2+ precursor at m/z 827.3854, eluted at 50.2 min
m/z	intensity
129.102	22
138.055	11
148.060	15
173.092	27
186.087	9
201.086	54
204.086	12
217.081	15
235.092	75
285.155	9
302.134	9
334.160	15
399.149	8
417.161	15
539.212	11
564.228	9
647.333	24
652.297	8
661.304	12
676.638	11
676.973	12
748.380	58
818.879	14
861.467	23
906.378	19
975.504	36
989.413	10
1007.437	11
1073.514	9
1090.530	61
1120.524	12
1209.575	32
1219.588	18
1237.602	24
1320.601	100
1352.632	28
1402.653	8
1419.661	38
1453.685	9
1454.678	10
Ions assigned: 148.06 = y_1 +E | 235.09 = y_2 +S | 334.16 = y_3 +V | 647.33 = y_6 +KGQ | 748.38 = y_7 +T | 861.47 = y_8 +L | 975.50 = y_9 +N | 1090.53 = y_10 +D | 1237.60 = y_11 +F | 1352.63 = y_12 +D | 1453.69 = y_13 +T | 201.09 = b_2 +AE | 302.13 = b_3 +T | 417.16 = b_4 +D | 564.23 = b_5 +F | 906.38 = b_8 +DNL | 1007.44 = b_9 +T | 1320.60 = b_12 +KGQ | 1419.66 = b_13 +V | 217.08 = y_2-H2O | 1073.51 = y_10-NH3 | 1219.59 = y_11-H2O | 399.15 = b_4-H2O | 989.41 = b_9-H2O | 652.30 = b_12-NH3^2 | 1402.65 = b_13-NH3 | 173.09 = a_2 | 186.09 = int. GQ | 285.16 = int. GQV | 1454.68 = y_13 M+1
Putative peptide: AETDFDNLTKGQVSE, near certain
Elemental formula: C69H108N18O29
Mass error: +2.0 ppm
Backbone bonds with an ion: 11 of 14
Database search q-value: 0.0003
Taxon: Bos taurus

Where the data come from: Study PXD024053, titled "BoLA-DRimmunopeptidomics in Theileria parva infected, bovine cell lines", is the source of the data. The sample was obtained from Bos taurus. Enzyme: none (no digestion step).